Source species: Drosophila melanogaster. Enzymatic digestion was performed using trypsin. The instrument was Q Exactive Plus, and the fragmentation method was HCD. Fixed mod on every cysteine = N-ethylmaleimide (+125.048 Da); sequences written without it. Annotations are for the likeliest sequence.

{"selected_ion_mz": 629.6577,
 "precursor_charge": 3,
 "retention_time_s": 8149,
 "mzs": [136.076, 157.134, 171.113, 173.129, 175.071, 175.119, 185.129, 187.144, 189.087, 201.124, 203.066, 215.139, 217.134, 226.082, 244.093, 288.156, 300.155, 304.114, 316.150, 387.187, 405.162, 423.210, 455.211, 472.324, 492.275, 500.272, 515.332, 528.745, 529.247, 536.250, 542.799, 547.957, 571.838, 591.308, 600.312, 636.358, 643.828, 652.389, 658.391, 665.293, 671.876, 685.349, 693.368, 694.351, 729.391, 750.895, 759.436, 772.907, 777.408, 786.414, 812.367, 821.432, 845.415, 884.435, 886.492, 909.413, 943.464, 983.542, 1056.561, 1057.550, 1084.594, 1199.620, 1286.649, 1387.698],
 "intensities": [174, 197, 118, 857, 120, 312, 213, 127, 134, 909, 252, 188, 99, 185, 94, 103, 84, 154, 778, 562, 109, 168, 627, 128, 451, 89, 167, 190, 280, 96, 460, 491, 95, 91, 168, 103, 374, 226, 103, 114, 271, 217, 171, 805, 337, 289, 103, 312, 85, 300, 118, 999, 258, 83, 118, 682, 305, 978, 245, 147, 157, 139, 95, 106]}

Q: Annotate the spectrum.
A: 175.12 (y1); 515.33 (y4); 652.39 (y5); 886.49 (y7); 983.54 (y8); 492.28 (y8++); 1084.59 (y9); 542.80 (y9++); 1199.62 (y10); 600.31 (y10++); 1286.65 (y11); 643.83 (y11++); 1387.70 (y12); 694.35 (y12++); 750.90 (y13++); 786.41 (y14++); 203.07 (b2); 316.15 (b3); 387.19 (b4); 500.27 (b5); 591.31 (y10-H2O++); 685.35 (y12-H2O++); 777.41 (y14-H2O++); 175.07 (a2); 288.16 (a3); 157.13 (internal-IA-CO); 185.13 (internal-IA); 187.14 (internal-IT-CO); 189.09 (internal-TS); 215.14 (internal-IT); 300.16 (internal-DIA); 304.11 (internal-TSD); 405.16 (internal-TSDT)

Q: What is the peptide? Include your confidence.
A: SDIAITSDTPSFHQVLR
Estimated confidence: high, 99%
Likely also present: SLFPFEGQGM[Oxidation]K [z=2] - 201.12 (b2); 536.25 (y5); 665.29 (y6); 812.37 (y7); 909.41 (y8)